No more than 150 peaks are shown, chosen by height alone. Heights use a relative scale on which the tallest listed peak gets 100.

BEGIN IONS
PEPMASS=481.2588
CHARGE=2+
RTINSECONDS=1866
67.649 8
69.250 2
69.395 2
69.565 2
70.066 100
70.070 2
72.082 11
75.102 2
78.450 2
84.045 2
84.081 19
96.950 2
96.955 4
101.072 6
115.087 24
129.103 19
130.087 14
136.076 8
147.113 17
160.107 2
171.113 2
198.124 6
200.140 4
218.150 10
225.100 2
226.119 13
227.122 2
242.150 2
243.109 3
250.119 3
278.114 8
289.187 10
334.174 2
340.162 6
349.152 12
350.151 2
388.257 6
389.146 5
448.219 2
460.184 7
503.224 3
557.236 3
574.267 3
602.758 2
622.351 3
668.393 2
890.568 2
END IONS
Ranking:
- PQNYAVAAK, almost certain, 99%
Formula: C43H68N12O13
Precursor neutral mass: 960.503 Da
Peptide ends: one end was not made by the enzyme
Residues whose order the peaks leave open: P1-Q2
Labelled peaks: immonium P 70.066 | immonium V 72.082 | immonium Q-NH3 84.045 | immonium K-NH3 84.081 | immonium Q 101.072 | y1-H2O 129.103 | y1-NH3 130.087 | immonium Y 136.076 | y1 147.113 | int(AV) 171.113 | a2 198.124 | y2-H2O 200.140 | y2 218.150 | b2 226.119 | b2 iso1 227.122 | int(AVA) 242.150 | int(QN) 243.109 | int(NY-CO) 250.119 | int(NY) 278.114 | y3 289.187 | int(YAV) 334.174 | b3 340.162 | int(NYA) 349.152 | y4 388.257 | int(NYAV) 448.219 | b4 503.224 | b5-NH3 557.236 | b5 574.267 | y6 622.351

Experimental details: Peptides were produced with trypsin as the protease. Fragment ions were generated by HCD.